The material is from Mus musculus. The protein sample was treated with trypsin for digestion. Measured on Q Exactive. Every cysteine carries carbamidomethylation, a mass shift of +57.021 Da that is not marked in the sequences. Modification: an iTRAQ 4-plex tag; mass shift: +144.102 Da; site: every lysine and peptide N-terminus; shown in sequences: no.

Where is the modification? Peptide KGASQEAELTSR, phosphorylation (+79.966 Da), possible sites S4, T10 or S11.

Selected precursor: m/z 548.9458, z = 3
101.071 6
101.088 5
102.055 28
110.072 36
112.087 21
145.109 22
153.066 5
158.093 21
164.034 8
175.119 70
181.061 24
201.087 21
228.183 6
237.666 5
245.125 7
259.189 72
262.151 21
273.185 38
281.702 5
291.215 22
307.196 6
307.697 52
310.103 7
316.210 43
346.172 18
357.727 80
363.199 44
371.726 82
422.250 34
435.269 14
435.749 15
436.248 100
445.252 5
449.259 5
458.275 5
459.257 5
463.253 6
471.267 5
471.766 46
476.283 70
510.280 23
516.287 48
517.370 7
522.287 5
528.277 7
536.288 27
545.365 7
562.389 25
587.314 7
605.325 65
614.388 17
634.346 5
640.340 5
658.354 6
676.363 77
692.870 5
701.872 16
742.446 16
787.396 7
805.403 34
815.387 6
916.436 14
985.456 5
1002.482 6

The site that agrees with y4 at 476.283, y5 at 605.325 and y6 at 676.363 is S4 and not T10. The site that agrees with y4 at 476.283, y5 at 605.325 and y6 at 676.363 is S4 and not S11. So it is S4: KGAS[+79.9663]QEAELTSR.

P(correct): 99%
Fragment annotation: [(101.071, "imm Q"), (102.055, "imm E"), (112.087, "imm R-NH3"), (145.109, "cleaved tag"), (158.093, "y1-NH3"), (175.119, "y1"), (201.087, "int. EA"), (237.666, "b2(2+)"), (245.125, "y2-NH3"), (262.151, "y2"), (273.185, "b3(2+)"), (307.697, "b4-H3PO4(2+)"), (346.172, "y3-NH3"), (363.199, "y3"), (371.726, "b5-H3PO4(2+)"), (436.248, "b6-H3PO4(2+)"), (458.275, "y4-H2O"), (459.257, "y4-NH3"), (471.766, "b7-H3PO4(2+)"), (476.283, "y4"), (516.287, "precursor-H3PO4(3+)"), (517.370, "a3"), (536.288, "b8-H3PO4(2+)"), (545.365, "b3"), (587.314, "y5-H2O"), (605.325, "y5"), (614.388, "b4-H3PO4"), (658.354, "y6-H2O"), (676.363, "y6"), (742.446, "b5-H3PO4"), (787.396, "y7-H2O"), (805.403, "y7"), (916.436, "y8-NH3"), (1002.482, "y9-H3PO4")]